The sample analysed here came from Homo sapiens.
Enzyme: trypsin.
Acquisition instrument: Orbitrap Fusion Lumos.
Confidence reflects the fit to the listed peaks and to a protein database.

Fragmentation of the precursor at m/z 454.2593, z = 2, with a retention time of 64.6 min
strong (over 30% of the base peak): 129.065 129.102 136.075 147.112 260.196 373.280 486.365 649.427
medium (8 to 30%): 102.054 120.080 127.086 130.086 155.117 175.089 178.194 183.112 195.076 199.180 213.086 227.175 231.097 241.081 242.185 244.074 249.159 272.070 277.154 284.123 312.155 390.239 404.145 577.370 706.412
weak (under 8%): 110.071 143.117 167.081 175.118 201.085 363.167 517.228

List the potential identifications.
EEYLLLK
Estimated probability: 99%

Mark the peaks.
102.05 [a1]; 129.10 [y1-H2O]; 130.09 [y1-NH3]; 136.08 [immonium Y]; 147.11 [y1]; 199.18 [int LL-CO]; 227.18 [int LL]; 231.10 [a2]; 241.08 [b2-H2O]; 242.19 [y2-H2O]; 249.16 [int YL-CO]; 260.20 [y2]; 277.15 [int YL]; 373.28 [y3]; 390.24 [int YLL]; 404.15 [b3-H2O]; 486.37 [y4]; 517.23 [b4-H2O]; 649.43 [y5]

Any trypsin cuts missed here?
No missed cleavages.